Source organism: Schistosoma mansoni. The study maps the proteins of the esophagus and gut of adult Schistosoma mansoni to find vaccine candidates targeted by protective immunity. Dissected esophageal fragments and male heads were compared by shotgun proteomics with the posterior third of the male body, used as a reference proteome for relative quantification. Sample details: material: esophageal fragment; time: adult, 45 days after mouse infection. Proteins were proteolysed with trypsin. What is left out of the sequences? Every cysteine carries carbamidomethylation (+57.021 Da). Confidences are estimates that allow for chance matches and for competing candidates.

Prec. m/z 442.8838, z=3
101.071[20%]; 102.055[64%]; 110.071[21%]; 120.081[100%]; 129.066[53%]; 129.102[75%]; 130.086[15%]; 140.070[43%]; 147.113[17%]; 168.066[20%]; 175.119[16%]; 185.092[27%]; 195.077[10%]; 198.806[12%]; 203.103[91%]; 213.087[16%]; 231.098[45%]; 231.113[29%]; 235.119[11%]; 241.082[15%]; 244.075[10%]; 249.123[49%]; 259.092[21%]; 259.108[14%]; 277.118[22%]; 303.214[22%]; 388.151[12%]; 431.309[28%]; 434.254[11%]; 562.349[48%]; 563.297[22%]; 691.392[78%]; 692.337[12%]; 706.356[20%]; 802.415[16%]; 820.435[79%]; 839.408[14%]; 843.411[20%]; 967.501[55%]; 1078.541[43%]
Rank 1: TEEFEEMKRK (confident)
Modifications: none | Theoretical neutral mass: 1325.6286 Da | Explained intensity: 69% | Bond coverage: 8 of 9 | Neutral mass: 1325.630 Da | Residues whose order the peaks leave open: T1-E2
Peak identities: 120.081 (immonium F); 203.103 (a2); 820.435 (y6); 691.392 (y5); 129.102 (y1-H2O); 102.055 (immonium E); 967.501 (y7); 249.123 (internal EF-CO); 562.349 (y4); 231.098 (b2); 1078.541 (y8-H2O); 431.309 (y3); 303.214 (y2); 277.118 (internal EF); 259.092 (internal EE); 147.113 (y1); 213.087 (b2-H2O); 241.082 (internal EE-H2O); 130.086 (y1-NH3); 259.108 (internal EF-H2O)